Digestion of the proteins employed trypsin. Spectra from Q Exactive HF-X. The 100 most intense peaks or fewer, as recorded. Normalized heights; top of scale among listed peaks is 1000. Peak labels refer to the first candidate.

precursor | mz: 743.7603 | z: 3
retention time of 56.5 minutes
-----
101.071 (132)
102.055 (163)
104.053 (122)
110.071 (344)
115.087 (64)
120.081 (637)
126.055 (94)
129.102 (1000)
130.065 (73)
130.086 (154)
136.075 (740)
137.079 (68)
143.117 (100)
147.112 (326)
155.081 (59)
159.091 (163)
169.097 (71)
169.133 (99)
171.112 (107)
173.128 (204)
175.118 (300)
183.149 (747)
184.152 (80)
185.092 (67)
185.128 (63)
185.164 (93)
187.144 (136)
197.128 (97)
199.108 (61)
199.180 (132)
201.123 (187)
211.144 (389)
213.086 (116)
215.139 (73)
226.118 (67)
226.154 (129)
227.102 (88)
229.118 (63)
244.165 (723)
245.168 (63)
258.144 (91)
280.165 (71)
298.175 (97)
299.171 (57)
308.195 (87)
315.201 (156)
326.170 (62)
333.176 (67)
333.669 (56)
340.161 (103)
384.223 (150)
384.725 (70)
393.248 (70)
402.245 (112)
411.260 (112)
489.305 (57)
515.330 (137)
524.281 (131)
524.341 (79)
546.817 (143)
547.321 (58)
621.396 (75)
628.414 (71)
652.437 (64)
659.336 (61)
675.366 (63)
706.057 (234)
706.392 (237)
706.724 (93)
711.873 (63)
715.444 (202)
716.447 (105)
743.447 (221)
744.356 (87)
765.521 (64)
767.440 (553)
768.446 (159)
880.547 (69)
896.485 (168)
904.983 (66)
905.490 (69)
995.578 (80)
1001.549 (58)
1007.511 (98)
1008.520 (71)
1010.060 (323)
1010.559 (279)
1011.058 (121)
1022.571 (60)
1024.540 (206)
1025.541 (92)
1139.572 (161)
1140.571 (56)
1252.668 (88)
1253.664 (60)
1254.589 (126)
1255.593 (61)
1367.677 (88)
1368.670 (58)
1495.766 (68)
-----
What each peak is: y1 +K (147.112); y2 +P (244.165); y3 +A (315.201); y8 (767.440); y8^2+ (384.223); y9 +E (896.485); y10 +Q (1024.540); y11 +N[Deamidated] (1139.572); y12 +D (1254.589); y13 +L (1367.677); y14 +K (1495.766); y17^2+ +SLL (904.983); y19^2+ +PL (1010.060); y20^3+ +P (706.057); b2 +LP (211.144); b3 +P (308.195); b6 +LSL (621.396); y1-H2O (129.102); y1-NH3 (130.086); y2-H2O (226.154); y3-NH3 (298.175); y4-NH3 (411.260); y10-NH3 (1007.511); y19-NH3^2+ (1001.549); a2 (183.149); int(GQI) (299.171); int(PGGQ) (340.161); int(PGGQIA) (524.281); int(PLSLL) (524.341); int(PLSLLK) (652.437); Q immonium (101.071); E immonium (102.055); a2 isotope (184.152); y2 isotope (245.168); y8^2+ isotope (384.725); y20^3+ isotope (706.392); y20^3+ 2nd isotope (706.724); y8 isotope (768.446); y17^2+ isotope (905.490); y10-NH3 isotope (1008.520); y19^2+ isotope (1010.559); y19^2+ 2nd isotope (1011.058); y10 isotope (1025.541); y11 isotope (1140.571); y12 isotope (1255.593); y13 isotope (1368.670)
Candidate peptides:
1) LPPLSLLKLDN[Deamidated]QEPGGQIAPK | 0.90
Formula: C101H169N25O31
Monoisotopic mass: 2228.2416 Da
Mass error: +7.8 ppm
Share of listed intensity explained: 56%
Cleavages seen: 15 of 20
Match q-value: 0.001
Measured neutral mass: 2228.259 Da